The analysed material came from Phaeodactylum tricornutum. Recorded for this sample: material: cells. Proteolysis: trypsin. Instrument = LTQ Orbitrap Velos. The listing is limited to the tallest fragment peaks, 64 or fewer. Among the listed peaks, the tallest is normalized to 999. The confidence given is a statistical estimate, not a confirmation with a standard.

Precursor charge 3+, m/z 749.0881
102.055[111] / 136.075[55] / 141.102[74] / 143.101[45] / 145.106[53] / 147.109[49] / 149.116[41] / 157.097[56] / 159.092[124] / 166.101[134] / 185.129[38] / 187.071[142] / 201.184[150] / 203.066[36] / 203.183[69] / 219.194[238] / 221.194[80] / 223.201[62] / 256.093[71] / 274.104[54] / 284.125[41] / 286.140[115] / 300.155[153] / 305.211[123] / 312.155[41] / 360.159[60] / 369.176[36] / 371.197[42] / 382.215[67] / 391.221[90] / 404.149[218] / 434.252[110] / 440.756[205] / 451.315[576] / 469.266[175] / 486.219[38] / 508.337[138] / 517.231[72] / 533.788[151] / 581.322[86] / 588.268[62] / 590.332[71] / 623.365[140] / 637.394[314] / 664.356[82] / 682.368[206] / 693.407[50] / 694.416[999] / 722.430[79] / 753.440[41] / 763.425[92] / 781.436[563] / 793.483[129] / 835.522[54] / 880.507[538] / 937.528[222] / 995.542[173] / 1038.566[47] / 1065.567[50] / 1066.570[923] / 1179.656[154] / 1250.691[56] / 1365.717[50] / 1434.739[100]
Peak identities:
immonium E	102.055
int. VG	157.097
immonium W	159.092
int. LA	185.129
int. GE	187.071
int. DS	203.066
int. ADS-H2O	256.093
int. ADS	274.104
int. VGE	286.140
int. GEL	300.155
cleaved tag	305.211
b1	434.252
y5²⁺	440.756
y1	451.315
y7²⁺	533.788
b2	581.322
y8²⁺	590.332
y2	637.394
b3-H2O	664.356
b3	682.368
y3	694.416
a4	753.440
b4-H2O	763.425
b4	781.436
y4	793.483
b5	880.507
b6	937.528
y6	995.542
a7	1038.566
b7	1066.570
b8	1179.656
b9	1250.691
b10	1365.717
b11-H2O	1434.739
Best candidate: [+304.2054]-Q[+0.9840]FTVVGELADSVGWK[+304.2054], probability 0.99
Calculated monoisotopic mass: 2244.2252 Da
Error: +7.7 ppm
Backbone bonds with an ion: 14 of 14
Taxon: Phaeodactylum tricornutum
Observed mass: 2244.242 Da